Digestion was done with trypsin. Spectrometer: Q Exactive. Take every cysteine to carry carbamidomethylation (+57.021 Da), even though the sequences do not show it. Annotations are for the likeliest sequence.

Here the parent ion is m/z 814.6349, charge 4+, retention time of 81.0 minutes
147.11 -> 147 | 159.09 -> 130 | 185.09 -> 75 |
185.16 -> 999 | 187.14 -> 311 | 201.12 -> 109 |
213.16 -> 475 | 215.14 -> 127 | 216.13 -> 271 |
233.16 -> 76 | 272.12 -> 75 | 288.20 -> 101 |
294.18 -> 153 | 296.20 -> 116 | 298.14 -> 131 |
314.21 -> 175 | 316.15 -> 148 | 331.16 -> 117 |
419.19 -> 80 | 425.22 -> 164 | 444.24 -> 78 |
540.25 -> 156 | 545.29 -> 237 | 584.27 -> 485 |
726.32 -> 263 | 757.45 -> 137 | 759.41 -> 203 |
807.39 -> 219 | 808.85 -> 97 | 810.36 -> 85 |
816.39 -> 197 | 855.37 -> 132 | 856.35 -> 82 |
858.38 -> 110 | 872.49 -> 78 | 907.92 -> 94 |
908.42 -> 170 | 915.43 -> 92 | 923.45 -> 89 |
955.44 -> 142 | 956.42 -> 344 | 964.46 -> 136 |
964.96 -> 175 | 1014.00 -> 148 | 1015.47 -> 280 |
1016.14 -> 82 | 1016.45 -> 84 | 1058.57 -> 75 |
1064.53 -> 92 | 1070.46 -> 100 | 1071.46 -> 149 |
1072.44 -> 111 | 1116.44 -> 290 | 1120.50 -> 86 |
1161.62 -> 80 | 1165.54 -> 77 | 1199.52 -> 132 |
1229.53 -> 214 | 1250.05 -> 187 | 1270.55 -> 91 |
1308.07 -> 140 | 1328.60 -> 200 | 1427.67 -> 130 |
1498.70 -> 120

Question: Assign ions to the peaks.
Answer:
147.11 → y(1)
159.09 → immonium W
185.16 → a(2)
187.14 → int TI-CO
201.12 → int VT
213.16 → b(2)
215.14 → int TI
216.13 → int SK
294.18 → y(2)
296.20 → b(3)-H2O
314.21 → b(3)
425.22 → y(3)
444.24 → int ISKD
540.25 → y(4)
726.32 → y(5)
757.45 → b(7)
855.37 → y(6)
956.42 → y(7)
964.46 → b(18)++
964.96 → b(18)++ isotope
1014.00 → b(19)++
1116.44 → y(8)
1229.53 → y(9)
1250.05 → y(21)++
1328.60 → y(10)
1427.67 → y(11)
1498.70 → y(12)

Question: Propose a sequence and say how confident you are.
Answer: LVTISKDPYEACDGAHAVVICTEWDMFK (almost certain)

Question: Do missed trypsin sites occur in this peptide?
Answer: 1; cleavage was missed after K6.

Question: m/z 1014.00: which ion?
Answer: At m/z 1014.00 the ion is b(19)++, which denotes the first 19 residues (LVTISKDPYEACDGAHAVV), charge 2+.